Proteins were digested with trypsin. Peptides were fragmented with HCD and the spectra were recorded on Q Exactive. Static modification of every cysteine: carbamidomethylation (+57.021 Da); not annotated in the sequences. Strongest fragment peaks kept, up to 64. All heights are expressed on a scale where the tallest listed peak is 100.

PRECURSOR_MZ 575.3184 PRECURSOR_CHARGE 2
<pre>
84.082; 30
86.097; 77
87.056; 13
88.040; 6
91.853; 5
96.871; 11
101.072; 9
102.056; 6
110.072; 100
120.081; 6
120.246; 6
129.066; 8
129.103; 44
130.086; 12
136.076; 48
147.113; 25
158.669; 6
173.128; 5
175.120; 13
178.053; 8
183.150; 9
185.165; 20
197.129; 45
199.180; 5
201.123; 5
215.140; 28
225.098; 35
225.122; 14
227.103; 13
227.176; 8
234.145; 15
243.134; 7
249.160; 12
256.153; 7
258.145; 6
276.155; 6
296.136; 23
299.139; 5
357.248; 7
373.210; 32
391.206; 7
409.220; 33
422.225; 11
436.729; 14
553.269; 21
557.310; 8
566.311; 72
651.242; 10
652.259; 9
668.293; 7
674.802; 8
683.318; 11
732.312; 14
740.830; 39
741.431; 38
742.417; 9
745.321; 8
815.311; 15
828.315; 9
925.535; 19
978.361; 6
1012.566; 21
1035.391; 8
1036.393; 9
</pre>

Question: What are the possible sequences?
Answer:
  HSAIPLGTPEK (99%)

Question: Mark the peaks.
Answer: 147.113 is y1; 276.155 is y2; 373.210 is y3; 925.535 is y9; 1012.566 is y10; 225.098 is b2; 296.136 is b3; 409.220 is b4; 129.103 is y1-H2O; 130.086 is y1-NH3; 258.145 is y2-H2O; 391.206 is b4-H2O; 566.311 is precursor-H2O++; 227.103 is internal PE; 84.082 is immonium K-NH3; 86.097 is immonium L/I; 102.056 is immonium E; 110.072 is immonium H

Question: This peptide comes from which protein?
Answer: Eisosome protein SEG1 (SEG1, Q04279), residues 668 to 678.

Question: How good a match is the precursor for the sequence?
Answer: The error is +2.8 ppm relative to the theoretical m/z of 575.3168.

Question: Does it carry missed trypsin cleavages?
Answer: Zero missed sites.